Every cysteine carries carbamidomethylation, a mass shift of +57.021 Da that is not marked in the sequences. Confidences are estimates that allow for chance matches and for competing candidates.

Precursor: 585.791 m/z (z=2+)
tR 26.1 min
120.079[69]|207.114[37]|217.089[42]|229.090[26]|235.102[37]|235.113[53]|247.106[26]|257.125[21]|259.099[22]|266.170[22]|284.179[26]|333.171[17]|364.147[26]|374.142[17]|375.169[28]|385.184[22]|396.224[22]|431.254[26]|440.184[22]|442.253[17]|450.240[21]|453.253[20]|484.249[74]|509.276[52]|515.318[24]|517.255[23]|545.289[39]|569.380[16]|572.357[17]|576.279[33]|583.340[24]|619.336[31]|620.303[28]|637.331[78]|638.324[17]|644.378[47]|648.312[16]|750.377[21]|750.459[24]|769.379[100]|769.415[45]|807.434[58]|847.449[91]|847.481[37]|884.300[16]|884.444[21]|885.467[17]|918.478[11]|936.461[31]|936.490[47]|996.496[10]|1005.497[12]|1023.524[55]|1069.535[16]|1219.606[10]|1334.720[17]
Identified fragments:
  431.254 y4
  644.378 y6 +VN
  807.434 y7 +Y
  936.490 y8 +E
  1023.524 y9 +S
  364.147 b3 +FSE
  918.478 y8-H2O
  1005.497 y9-H2O
  207.114 a2
  385.184 int VNNG
  120.079 immonium F
Candidate: FSEYVNNGLK
Reliability: very high, 99%
Chemical formula: C53H79N13O17 | Share of listed intensity explained: 23% | Bonds covered: 5 of 9 | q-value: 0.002 | Protein's organism: Mus musculus | Measured neutral mass: 1169.567 Da

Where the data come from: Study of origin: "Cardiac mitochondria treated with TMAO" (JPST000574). Sample source (organism): Mus musculus. The study asks whether trimethylamine N-oxide (TMAO), elevated when brown adipose tissue fails in heart failure, impairs cardiac mitochondria. Cardiac mitochondrial fractions from wild-type mice infused with TMAO or PBS were separated by SDS-PAGE; each lane was cut into 7 gel sections and each section digested and injected in duplicate. Cardiac mitochondrial fractions; SDS-PAGE lanes cut into 7 sections, in-gel trypsin digestion; nano-LC (ChromeXP C18 chip, trap and elute, 40 min gradient) coupled to TripleTOF 5600+ via nano-ESI, duplicate injections. Protease: trypsin. Mass spectrometer: TripleTOF 5600.